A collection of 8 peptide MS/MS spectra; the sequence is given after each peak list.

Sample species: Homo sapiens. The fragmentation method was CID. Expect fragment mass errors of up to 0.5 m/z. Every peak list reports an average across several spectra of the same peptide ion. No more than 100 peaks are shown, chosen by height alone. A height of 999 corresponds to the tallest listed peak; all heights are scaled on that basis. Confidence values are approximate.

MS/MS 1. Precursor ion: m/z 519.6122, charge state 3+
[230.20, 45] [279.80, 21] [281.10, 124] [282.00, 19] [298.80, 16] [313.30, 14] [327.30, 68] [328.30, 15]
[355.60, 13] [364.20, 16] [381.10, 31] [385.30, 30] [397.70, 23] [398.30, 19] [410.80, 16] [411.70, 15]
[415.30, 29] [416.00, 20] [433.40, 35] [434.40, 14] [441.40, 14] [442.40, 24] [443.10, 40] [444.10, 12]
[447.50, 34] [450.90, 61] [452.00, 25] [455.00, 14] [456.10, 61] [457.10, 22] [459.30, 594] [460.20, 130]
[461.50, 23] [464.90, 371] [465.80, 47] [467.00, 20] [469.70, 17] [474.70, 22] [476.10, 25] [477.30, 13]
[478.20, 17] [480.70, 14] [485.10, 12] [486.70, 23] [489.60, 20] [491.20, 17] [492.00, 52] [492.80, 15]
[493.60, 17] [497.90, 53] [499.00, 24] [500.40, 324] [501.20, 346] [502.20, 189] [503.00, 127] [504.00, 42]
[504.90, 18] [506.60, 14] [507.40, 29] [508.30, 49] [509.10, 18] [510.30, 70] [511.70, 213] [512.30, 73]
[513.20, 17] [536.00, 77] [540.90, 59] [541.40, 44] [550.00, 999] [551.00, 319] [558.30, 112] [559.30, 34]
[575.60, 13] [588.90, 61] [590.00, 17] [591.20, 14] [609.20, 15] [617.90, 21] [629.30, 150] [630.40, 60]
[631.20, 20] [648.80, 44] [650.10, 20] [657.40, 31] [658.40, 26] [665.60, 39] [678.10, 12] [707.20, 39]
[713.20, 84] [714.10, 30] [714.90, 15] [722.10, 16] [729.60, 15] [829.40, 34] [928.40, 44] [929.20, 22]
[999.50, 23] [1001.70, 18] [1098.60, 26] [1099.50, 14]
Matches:
1. KDHPFGFVAVPTKN - 99%
Calculated monoisotopic mass: 1555.8147 Da | Bonds covered: 7 of 13
Ion assignments: b10^2+ = 550.00, y4 = 459.30, b8^2+ = 464.90, b9^2+ = 500.40, y6 = 629.30, y5 = 558.30, b13^2+ = 713.20, y11^2+ = 588.90, y6 M+1 = 630.40, b8 = 928.40, b7 = 829.40, y5 M+1 = 559.30, y12^2+ = 657.40, b3 = 381.10, b7^2+ = 415.30, b10 = 1098.60, b9 = 999.50, b10 M+1 = 1099.50

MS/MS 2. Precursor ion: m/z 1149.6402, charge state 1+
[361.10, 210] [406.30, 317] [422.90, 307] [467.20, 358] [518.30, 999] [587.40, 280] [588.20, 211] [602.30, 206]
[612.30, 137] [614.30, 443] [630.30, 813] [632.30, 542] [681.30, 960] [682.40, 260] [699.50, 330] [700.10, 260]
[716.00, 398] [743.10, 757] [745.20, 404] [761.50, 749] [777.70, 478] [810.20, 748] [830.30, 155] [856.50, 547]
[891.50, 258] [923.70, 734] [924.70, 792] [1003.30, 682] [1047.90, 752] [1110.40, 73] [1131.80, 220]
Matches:
1. LLLEYLEEK - 99%
Calculated monoisotopic mass: 1148.6329 Da | Bonds covered: 5 of 8
Ion assignments: y4 = 518.30, y5 = 681.30, y6 = 810.20, b8 = 1003.30, b7-H2O = 856.50, b5 = 632.30, b5-H2O = 614.30, b6 = 745.20, y5 M+1 = 682.40

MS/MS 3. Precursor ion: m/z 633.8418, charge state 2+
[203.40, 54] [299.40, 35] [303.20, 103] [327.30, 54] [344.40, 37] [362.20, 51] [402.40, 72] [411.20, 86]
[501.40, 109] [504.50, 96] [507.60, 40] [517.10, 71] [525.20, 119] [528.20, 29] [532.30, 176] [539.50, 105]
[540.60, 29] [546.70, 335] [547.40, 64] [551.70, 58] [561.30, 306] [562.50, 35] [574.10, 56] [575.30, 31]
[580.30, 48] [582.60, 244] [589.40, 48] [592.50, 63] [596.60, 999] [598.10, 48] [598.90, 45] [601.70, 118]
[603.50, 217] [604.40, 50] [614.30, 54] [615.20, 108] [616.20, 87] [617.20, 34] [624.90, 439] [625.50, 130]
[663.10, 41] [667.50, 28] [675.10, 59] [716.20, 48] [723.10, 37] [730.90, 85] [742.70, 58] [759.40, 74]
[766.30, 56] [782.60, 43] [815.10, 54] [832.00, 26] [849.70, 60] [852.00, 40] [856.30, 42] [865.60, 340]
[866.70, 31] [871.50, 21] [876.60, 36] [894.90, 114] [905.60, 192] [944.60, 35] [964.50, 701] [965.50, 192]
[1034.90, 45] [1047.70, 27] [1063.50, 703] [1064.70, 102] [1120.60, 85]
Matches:
1. MTEYKLVVVGAG - 99%
Calculated monoisotopic mass: 1265.6690 Da | Bonds covered: 8 of 11
Ion assignments: b11^2+ = 596.60, b9 = 1063.50, b8 = 964.50, precursor-H2O^2+ = 624.90, b7 = 865.60, b10^2+ = 561.30, b8 M+1 = 965.50, y9 = 905.60, b9^2+ = 532.30, b4 = 525.20, y6 = 501.40, y4 = 303.20, b9 M+1 = 1064.70, b10 = 1120.60, b6 = 766.30, b3 = 362.20, b7 M+1 = 866.70

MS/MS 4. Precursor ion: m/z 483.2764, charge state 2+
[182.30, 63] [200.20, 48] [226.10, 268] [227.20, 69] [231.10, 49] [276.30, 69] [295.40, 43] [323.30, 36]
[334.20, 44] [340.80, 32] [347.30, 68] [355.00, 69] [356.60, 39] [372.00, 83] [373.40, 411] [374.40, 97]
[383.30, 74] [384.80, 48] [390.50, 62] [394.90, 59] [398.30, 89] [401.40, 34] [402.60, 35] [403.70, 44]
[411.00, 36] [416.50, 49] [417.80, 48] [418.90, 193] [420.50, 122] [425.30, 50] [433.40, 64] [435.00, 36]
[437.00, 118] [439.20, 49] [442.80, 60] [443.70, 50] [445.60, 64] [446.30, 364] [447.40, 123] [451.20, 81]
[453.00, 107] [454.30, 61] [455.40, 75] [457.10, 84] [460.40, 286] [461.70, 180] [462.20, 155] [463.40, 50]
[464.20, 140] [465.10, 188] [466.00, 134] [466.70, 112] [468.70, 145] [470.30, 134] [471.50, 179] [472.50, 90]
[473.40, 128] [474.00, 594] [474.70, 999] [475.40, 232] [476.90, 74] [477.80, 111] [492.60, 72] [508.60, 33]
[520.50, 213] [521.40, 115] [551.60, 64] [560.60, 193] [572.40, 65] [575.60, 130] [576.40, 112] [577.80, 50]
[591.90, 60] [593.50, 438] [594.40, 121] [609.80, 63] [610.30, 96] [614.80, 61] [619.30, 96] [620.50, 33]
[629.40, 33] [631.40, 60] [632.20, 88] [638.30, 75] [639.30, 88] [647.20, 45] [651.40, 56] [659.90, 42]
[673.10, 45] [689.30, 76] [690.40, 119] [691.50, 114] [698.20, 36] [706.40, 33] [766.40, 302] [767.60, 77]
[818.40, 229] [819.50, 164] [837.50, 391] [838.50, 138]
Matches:
1. KAFVFPKE - 99%
Calculated monoisotopic mass: 964.5382 Da | Bonds covered: 7 of 7
Ion assignments: precursor-H2O^2+ = 474.70, b5 = 593.50, y3 = 373.40, y7 = 837.50, b4 = 446.30, y6 = 766.40, b7 = 818.40, y4 = 520.50, y7 M+1 = 838.50, b4 M+1 = 447.40, b5 M+1 = 594.40, b6 = 690.40, y3 M+1 = 374.40, y5 = 619.30, y6 M+1 = 767.60, y2 = 276.30, b3 = 347.30, b2-H2O = 182.30, b2 = 200.20

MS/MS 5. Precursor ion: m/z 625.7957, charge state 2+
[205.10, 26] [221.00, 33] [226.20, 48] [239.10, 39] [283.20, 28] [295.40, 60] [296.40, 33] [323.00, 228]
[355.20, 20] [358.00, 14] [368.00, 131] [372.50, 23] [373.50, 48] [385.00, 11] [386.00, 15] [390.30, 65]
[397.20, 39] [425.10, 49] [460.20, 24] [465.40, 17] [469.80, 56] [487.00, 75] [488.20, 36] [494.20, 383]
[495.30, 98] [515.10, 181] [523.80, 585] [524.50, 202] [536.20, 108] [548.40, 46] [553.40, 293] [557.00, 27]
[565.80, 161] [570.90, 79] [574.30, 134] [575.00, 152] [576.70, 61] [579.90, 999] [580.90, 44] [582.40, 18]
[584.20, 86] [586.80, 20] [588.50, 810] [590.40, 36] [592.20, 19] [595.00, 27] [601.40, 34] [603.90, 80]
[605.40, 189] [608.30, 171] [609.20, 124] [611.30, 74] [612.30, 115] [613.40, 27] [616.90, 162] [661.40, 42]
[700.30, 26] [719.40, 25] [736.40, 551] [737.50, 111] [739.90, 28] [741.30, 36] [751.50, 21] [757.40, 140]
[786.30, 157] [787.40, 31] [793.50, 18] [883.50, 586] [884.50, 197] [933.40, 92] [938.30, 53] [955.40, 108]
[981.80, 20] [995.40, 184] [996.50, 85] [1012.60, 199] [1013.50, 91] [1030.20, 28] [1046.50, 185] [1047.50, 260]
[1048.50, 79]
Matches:
1. GFYFNKPTGYG - 99%
Calculated monoisotopic mass: 1249.5768 Da | Bonds covered: 7 of 10
Ion assignments: b10^2+ or y10-H2O^2+ = 588.50, y8 = 883.50, y9^2+ = 523.80, y7 = 736.40, y5 = 494.20, b9 = 1012.60, y8 M+1 = 884.50, y6-NH3 = 605.40, y9 = 1046.50, b9-NH3 = 995.40, precursor-H2O^2+ = 616.90, b6 = 757.40, b5-NH3 = 612.30, y7 M+1 = 737.50, b8 = 955.40, y5 M+1 = 495.30, b9 M+1 = 1013.50, b9-NH3 M+1 = 996.50, b5-H2O = 611.30, y2 = 239.10, y4 = 397.20, b5-NH3 M+1 = 613.40, b2 = 205.10, y7-NH3 = 719.40

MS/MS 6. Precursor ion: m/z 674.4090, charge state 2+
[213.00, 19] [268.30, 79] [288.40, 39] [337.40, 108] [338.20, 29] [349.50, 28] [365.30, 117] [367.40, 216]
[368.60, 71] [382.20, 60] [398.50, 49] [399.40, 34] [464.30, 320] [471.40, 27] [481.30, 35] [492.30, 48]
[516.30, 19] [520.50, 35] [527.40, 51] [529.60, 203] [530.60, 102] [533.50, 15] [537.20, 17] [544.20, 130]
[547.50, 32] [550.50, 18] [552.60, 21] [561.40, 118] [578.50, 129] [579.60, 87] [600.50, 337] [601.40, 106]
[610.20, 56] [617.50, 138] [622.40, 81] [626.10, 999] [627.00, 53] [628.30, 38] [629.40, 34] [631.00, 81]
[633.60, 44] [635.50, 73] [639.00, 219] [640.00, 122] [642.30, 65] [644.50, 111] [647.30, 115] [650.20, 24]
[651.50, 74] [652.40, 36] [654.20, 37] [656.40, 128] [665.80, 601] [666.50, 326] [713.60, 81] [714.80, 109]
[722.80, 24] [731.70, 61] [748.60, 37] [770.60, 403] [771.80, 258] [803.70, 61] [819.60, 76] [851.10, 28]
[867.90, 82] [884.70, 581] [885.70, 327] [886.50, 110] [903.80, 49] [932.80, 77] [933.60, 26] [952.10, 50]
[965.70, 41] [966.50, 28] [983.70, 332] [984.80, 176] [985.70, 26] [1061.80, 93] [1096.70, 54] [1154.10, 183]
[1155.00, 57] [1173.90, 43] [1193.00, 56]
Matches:
1. PPGLVNGLALQLR - 99%
Calculated monoisotopic mass: 1346.8034 Da | Bonds covered: 11 of 12
Ion assignments: y12^2+ = 626.10, precursor-H2O^2+ = 665.80, y8 = 884.70, y7 = 770.60, y5 = 600.50, y9 = 983.70, y8 M+1 = 885.70, b5 = 464.30, y4 = 529.60, y9 M+1 = 984.80, b7-H2O = 617.50, b6 = 578.50, b6-NH3 = 561.40, b4 = 365.30, a4 = 337.40, y5 M+1 = 601.40, y6 = 713.60, b10 = 932.80, b9 = 819.60, b7 = 635.50, y10 = 1096.70, b12 = 1173.90, y9-H2O = 965.70, y2 = 288.40, b8 = 748.60

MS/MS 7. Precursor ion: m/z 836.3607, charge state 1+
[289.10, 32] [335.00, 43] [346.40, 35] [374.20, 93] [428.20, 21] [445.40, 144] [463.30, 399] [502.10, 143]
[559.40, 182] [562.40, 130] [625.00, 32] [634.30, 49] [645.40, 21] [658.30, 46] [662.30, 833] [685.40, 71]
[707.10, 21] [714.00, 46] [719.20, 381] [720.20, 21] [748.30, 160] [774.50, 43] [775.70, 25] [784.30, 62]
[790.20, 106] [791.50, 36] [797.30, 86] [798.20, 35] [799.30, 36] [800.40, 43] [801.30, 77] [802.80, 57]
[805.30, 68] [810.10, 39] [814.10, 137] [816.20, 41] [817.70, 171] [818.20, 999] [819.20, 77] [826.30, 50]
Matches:
1. Q(-17.03)YVQGCGV - 99%
Calculated monoisotopic mass: 835.3534 Da | Bonds covered: 6 of 7
Ion assignments: precursor-H2O = 818.20, b6 = 662.30, y5 = 463.30, b7 = 719.20, b5 = 559.40, b4 = 502.10, y6 = 562.40, b3 = 374.20, b7 M+1 = 720.20

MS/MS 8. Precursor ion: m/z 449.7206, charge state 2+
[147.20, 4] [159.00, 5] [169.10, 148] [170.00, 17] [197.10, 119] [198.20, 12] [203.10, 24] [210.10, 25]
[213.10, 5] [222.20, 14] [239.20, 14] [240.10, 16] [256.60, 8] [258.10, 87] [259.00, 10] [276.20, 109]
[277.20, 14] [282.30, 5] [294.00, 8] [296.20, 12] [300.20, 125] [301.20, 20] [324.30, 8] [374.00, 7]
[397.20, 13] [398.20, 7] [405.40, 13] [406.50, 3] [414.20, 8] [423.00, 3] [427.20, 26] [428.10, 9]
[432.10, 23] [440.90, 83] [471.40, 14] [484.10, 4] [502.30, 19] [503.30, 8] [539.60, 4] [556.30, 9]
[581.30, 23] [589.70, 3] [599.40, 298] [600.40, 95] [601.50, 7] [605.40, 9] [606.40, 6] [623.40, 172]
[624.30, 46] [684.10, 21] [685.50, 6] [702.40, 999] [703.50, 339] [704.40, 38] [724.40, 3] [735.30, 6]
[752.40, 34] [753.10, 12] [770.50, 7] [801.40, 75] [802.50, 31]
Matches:
1. PVCPPEEK - 99%
Calculated monoisotopic mass: 897.4266 Da | Bonds covered: 5 of 7
Ion assignments: y6 = 702.40, y6 M+1 = 703.50, y5 = 599.40, b6 = 623.40, a2 = 169.10, b3 = 300.20, b2 = 197.10, y2 = 276.20, y5 M+1 = 600.40, precursor-H2O^2+ = 440.90, y7 = 801.40, b6 M+1 = 624.30, b7 = 752.40, y7 M+1 = 802.50, y5-H2O = 581.30